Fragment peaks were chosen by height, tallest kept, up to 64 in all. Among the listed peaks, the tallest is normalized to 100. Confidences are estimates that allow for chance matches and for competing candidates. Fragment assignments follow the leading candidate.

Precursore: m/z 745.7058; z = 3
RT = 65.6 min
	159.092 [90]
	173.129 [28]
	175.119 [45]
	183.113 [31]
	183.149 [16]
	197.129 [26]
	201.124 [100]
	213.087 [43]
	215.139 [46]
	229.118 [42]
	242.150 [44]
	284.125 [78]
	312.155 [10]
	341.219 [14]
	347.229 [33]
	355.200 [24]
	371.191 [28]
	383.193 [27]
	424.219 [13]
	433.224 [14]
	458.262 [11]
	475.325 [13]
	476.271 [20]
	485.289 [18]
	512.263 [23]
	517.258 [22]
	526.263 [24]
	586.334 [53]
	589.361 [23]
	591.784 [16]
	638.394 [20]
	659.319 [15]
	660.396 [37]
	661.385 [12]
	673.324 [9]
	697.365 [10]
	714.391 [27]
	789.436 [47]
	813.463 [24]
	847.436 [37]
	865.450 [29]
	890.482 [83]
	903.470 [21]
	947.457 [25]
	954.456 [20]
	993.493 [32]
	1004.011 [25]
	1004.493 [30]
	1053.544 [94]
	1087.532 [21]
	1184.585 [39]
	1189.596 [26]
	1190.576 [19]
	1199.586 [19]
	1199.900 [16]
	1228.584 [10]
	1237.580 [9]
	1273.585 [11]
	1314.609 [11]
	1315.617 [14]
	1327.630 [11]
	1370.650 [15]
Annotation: y3 (347.23) | y4 (476.27) | y5 (589.36) | y6 (660.40) | y7 (789.44) | y8 (890.48) | y9 (1053.54) | y10 (1184.59) | y15²⁺ (947.46) | b2 (229.12) | b7 (865.45) | b7²⁺ (433.22) | b8²⁺ (526.26) | b9²⁺ (591.78) | y4-H2O (458.26) | b7-H2O (847.44) | b7-H2O²⁺ (424.22) | b8-H2O²⁺ (517.26) | a2 (201.12) | imm W (159.09)
Suggested sequence: EVLKEHEWMYTEALESLK, probability 99%
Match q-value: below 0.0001 | Organism: Mus musculus | Stretches of unproven order: E1-V2, K4-E7, S16-K18

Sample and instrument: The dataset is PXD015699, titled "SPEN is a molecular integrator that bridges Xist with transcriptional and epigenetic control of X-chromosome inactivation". organism=Mus musculus. Experimental condition: material: nuclear extract; extract: GFP-trap immunoprecipitate. Enzyme: trypsin. The fragmentation method was HCD, and the measurements were made on Q Exactive HF-X.